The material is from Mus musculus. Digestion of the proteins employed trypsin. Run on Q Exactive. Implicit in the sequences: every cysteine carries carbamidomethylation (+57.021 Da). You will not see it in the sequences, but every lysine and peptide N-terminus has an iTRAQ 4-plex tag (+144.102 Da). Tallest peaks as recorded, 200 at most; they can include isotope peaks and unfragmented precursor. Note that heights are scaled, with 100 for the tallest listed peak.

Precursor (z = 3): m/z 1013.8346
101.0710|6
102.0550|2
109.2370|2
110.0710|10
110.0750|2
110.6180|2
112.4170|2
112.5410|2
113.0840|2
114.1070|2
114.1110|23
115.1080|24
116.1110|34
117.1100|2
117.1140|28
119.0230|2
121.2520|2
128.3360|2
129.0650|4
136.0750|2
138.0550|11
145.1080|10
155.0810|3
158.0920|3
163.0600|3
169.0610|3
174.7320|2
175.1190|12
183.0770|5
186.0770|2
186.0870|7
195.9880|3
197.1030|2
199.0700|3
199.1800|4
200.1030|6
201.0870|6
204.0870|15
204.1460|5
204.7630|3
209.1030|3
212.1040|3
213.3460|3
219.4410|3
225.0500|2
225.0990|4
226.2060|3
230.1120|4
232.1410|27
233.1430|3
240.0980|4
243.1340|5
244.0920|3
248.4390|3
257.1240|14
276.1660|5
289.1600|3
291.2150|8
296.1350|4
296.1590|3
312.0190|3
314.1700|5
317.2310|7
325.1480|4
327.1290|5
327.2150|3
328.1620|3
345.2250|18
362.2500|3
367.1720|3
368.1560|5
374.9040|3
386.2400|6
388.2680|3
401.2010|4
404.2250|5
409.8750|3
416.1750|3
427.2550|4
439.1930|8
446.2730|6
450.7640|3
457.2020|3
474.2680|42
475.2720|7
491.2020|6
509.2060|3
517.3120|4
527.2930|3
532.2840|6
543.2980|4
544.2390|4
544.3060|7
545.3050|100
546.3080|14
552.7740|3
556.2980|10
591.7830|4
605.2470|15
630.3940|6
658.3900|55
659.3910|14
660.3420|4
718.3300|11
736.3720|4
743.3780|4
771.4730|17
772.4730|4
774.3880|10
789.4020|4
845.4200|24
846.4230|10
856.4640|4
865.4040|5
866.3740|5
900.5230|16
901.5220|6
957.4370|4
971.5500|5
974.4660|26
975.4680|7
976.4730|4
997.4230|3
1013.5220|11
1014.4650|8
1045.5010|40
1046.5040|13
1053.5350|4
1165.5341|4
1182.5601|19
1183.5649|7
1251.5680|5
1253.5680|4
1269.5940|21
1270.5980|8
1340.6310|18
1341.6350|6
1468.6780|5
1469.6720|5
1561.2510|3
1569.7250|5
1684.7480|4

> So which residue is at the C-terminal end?
R = arginine.

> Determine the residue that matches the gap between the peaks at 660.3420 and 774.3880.
The gap equals 114.0460 and corresponds to asparagine (N), which has a residue mass of 114.0429.

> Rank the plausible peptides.
SIEALLEAGQAQDTQASHAEANQQQTR - 99%

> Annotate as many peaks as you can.
175.1190 = y1+; 276.1660 = y2+; 404.2250 = y3+; 532.2840 = y4+; 660.3420 = y5+; 774.3880 = y6+; 845.4200 = y7+; 974.4660 = y8+; 1045.5010 = y9+; 1182.5601 = y10+; 591.7830 = y10++; 1269.5940 = y11+; 1340.6310 = y12+; 1468.6780 = y13+; 1569.7250 = y14+; 1684.7480 = y15+; 232.1410 = b1+; 345.2250 = b2+; 474.2680 = b3+; 545.3050 = b4+; 658.3900 = b5+; 771.4730 = b6+; 900.5230 = b7+; 971.5500 = b8+; 158.0920 = y1-NH3+; 957.4370 = y8-NH3+; 1165.5341 = y10-NH3+; 327.2150 = b2-H2O+; 527.2930 = b4-H2O+; 204.1460 = a1+; 317.2310 = a2+; 446.2730 = a3+; 517.3120 = a4+; 630.3940 = a5+; 129.0650 = internal AG; 183.0770 = internal EA-H2O; 186.0870 = internal GQ; 197.1030 = internal SH-CO; 200.1030 = internal QA; 201.0870 = internal EA; 209.1030 = internal HA; 212.1040 = internal TQ-H2O; 225.0990 = internal SH; 230.1120 = internal TQ; 243.1340 = internal IE; 244.0920 = internal QD; 257.1240 = internal QQ; 296.1350 = internal ASH; 296.1590 = internal IEA-H2O; 314.1700 = internal IEA; 328.1620 = internal QAQ; 367.1720 = internal ASHA; 416.1750 = internal AQDT; 427.2550 = internal IEAL; 101.0710 = Q immonium; 102.0550 = E immonium; 110.0710 = H immonium; 145.1080 = cleaved tag; 114.1070 = reporter; 114.1110 = reporter; 115.1080 = reporter; 116.1110 = reporter; 117.1100 = reporter; 117.1140 = reporter; 233.1430 = b1+ M+1; 475.2720 = b3+ M+1; 546.3080 = b4+ M+1; 659.3910 = b5+ M+1; 772.4730 = b6+ M+1; 846.4230 = y7+ M+1; 901.5220 = b7+ M+1; 975.4680 = y8+ M+1; 976.4730 = y8+ M+2; 1046.5040 = y9+ M+1; 1183.5649 = y10+ M+1; 1270.5980 = y11+ M+1; 1341.6350 = y12+ M+1; 1469.6720 = y13+ M+1

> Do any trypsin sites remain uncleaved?
Missed cleavages: none.

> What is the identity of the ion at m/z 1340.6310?
Ion y12+ is the peak at m/z 1340.6310: the last 12 residues (ASHAEANQQQTR), charge 1+.